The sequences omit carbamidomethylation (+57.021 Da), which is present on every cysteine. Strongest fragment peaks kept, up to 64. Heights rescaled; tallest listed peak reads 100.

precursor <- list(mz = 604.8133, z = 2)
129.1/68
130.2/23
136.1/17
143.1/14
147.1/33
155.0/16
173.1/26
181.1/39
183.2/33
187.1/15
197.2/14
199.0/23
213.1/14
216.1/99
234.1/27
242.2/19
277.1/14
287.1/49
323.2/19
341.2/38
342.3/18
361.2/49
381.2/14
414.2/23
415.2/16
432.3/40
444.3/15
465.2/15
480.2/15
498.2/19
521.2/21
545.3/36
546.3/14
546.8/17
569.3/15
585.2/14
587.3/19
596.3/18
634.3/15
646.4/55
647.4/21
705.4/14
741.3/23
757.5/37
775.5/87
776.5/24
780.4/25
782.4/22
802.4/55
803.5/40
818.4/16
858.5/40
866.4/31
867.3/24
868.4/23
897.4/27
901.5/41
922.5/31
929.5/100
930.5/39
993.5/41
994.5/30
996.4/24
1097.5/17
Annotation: 147.1 = y1, 361.2 = y3, 432.3 = y4, 545.3 = y5, 646.4 = y6, 775.5 = y7, 922.5 = y8, 993.5 = y9, 216.1 = b2, 287.1 = b3, 129.1 = y1-H2O, 242.2 = y2-H2O, 414.2 = y4-H2O, 199.0 = b2-NH3, 546.3 = y5 isotope, 647.4 = y6 isotope, 776.5 = y7 isotope, 994.5 = y9 isotope
Proposed sequence: SQAM(ox)ETLATLK, 99%
PTMs: oxidation on M4 | Error: +0.2 ppm | Explained intensity: 39% | Bonds covered: 8 of 10 | Species: Trichodesmium erythraeum | Neutral mass: 1207.612 Da | Residues whose order the peaks leave open: S1-Q2, T9-L10

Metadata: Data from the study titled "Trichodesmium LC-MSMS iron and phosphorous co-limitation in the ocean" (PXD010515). Organism(s): Trichodesmium erythraeum IMS101. Sample details: strain: IMS101. Digestion: trypsin. Note that the instrument was Orbitrap Fusion. Fragments were measured at unit resolution, so match them within 0.5 m/z.